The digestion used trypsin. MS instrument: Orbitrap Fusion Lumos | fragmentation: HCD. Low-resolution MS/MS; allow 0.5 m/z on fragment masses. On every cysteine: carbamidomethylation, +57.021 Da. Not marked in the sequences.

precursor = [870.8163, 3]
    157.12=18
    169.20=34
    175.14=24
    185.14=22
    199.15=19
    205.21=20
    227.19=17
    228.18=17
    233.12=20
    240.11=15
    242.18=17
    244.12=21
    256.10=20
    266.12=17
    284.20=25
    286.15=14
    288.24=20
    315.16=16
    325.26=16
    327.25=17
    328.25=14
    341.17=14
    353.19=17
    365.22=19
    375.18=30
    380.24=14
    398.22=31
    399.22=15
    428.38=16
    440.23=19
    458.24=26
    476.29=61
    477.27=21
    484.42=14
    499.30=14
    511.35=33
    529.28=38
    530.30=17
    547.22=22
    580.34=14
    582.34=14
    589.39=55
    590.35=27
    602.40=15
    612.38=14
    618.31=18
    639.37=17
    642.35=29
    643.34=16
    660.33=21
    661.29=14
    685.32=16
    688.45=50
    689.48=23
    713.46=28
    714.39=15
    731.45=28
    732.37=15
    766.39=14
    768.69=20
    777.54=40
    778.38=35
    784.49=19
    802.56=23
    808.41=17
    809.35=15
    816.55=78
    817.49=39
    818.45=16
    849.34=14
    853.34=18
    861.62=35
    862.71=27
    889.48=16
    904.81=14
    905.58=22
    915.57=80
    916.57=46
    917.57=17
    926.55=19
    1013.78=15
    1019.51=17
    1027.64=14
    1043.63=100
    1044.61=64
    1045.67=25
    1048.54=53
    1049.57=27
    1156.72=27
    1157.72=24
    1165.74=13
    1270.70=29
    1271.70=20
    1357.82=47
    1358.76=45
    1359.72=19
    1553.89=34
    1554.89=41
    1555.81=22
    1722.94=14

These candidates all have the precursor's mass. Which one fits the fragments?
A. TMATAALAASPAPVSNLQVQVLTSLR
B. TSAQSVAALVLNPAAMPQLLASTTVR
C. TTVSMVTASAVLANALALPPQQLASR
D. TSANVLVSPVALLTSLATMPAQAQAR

Answer: A
How many b and y ions does each candidate match? 23 for A, 5 for B, 4 for C and 4 for D.

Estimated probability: 99%
Annotation: 157.12 y1-18, 175.14 y1, 205.21 a2, 233.12 b2, 286.15 b3-18, 288.24 y2, 375.18 y3, 458.24 b5-18 or y4-18, 476.29 y4, 477.27 y4 M+1, 529.28 b6-18 or b12^2, 547.22 b6, 589.39 y5, 590.35 y5 M+1, 618.31 b14-18^2, 642.35 b7-18, 643.34 b7-18 M+1, 660.33 b7, 688.45 y6, 689.48 y6 M+1, 713.46 b8-18, 714.39 b8-18 M+1, 731.45 b8, 732.37 b8 M+1, 777.54 y14^2, 784.49 b17^2 or b9-18, 802.56 b9, 816.55 y7, 817.49 y7 M+1, 861.62 y16^2, 889.48 b10, 915.57 y8, 916.57 y8 M+1, 1043.63 y9, 1044.61 y9 M+1, 1156.72 y10, 1157.72 y10 M+1, 1270.70 y11, 1271.70 y11 M+1, 1357.82 y12, 1358.76 y12 M+1, 1553.89 y14, 1554.89 y14 M+1